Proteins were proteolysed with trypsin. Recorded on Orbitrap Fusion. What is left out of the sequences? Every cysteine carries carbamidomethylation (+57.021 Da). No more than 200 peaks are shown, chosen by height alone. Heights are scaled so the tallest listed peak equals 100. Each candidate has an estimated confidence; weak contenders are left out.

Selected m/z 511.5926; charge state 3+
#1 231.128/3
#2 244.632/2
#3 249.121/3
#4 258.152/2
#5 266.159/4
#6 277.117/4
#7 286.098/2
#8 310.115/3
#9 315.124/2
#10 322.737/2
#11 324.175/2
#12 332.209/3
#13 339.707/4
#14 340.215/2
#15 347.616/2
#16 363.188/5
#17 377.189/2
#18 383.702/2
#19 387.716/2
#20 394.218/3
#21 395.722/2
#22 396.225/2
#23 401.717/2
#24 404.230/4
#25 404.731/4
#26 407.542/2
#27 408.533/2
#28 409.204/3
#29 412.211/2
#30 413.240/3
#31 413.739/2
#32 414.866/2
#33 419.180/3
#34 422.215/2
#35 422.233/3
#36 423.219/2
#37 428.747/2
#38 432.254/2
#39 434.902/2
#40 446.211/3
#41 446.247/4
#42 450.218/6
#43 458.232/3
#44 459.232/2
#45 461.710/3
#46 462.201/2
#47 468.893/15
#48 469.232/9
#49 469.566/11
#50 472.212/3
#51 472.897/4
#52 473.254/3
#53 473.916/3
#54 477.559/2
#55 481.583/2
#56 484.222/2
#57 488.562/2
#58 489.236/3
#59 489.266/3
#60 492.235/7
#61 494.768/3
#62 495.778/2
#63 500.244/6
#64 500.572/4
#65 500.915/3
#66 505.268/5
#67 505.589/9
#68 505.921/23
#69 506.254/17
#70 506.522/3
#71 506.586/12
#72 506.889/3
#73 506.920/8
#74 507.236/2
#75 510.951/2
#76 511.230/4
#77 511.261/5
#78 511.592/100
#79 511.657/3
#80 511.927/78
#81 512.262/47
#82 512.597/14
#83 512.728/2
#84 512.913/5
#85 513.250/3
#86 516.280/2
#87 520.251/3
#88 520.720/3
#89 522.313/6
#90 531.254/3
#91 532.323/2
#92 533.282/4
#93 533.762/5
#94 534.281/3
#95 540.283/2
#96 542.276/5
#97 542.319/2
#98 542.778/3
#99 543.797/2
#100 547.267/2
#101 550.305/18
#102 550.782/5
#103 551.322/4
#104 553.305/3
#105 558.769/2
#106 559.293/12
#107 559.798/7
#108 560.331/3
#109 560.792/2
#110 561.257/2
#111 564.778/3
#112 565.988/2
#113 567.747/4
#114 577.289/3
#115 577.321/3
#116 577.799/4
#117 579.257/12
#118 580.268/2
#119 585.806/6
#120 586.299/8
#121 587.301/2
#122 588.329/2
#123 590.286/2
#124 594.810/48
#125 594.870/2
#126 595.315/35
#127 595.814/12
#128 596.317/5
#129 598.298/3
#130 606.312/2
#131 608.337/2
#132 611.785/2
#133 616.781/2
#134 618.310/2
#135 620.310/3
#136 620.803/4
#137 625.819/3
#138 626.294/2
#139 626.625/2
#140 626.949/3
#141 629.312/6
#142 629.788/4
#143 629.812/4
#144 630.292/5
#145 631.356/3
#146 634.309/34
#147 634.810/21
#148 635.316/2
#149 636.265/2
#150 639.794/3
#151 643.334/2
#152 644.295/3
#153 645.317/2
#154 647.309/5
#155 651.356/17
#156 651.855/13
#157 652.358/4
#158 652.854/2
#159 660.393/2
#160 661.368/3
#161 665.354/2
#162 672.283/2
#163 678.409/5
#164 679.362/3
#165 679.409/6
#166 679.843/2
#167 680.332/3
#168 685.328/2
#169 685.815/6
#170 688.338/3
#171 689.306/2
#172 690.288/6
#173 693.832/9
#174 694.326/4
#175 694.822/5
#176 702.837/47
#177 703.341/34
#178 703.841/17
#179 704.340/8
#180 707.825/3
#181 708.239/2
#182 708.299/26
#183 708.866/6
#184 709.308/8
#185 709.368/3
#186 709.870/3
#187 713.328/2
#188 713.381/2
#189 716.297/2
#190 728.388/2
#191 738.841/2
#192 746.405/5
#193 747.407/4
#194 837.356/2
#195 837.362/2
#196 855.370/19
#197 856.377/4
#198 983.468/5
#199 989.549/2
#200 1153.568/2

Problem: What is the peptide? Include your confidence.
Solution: KHNGIKFEESSEK, probability 0.99

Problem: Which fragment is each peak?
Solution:
m/z 511.592: prec+++
m/z 511.927: prec+++ M+1
m/z 702.837: y(12)++
m/z 512.262: prec+++ M+2
m/z 634.309: y(11)++
m/z 703.341: y(12)++ M+1
m/z 708.299: y(6)
m/z 505.921: prec-NH3+++
m/z 634.810: y(11)++ M+1
m/z 855.370: y(7)
m/z 550.305: b(5)
m/z 703.841: y(12)++ M+2
m/z 506.254: prec-NH3+++ M+1
m/z 468.893: y(12)+++
m/z 512.597: prec+++ M+3
m/z 506.586: prec-NH3+++ M+2
m/z 579.257: y(5)
m/z 469.566: y(12)+++ M+2
m/z 469.232: y(12)+++ M+1
m/z 693.832: b(12)++
m/z 505.589: prec-H2O+++
m/z 704.340: y(12)++ M+3
m/z 709.308: y(6) M+1
m/z 506.920: prec-NH3+++ M+3
m/z 492.235: y(8)++
m/z 629.312: b(11)++
m/z 450.218: y(4)
m/z 585.806: b(10)++
m/z 522.313: a(5)
m/z 690.288: y(6)-H2O
m/z 542.276: b(9)++
m/z 533.762: b(9)-NH3++
m/z 363.188: y(3)
m/z 678.409: b(6)
m/z 983.468: y(8)
m/z 266.159: b(2)
m/z 856.377: y(7) M+1
m/z 404.731: b(7)-NH3++
m/z 404.230: b(7)-H2O++
m/z 533.282: b(5)-NH3
m/z 620.803: b(11)-NH3++
m/z 277.117: internal-FE
m/z 629.812: b(11)++ M+1
m/z 339.707: b(6)++
m/z 413.240: b(7)++
m/z 419.180: y(7)-H2O++
m/z 542.778: b(9)++ M+1
m/z 249.121: internal-FE-CO
m/z 577.289: y(10)++
m/z 620.310: b(11)-H2O++
m/z 661.368: b(6)-NH3
m/z 635.316: y(11)++ M+2
m/z 837.362: y(7)-H2O
m/z 561.257: y(5)-H2O
m/z 660.393: b(6)-H2O
m/z 422.215: internal-HNGI
m/z 1153.568: y(10)
m/z 685.328: b(12)-NH3++
m/z 413.739: b(7)++ M+1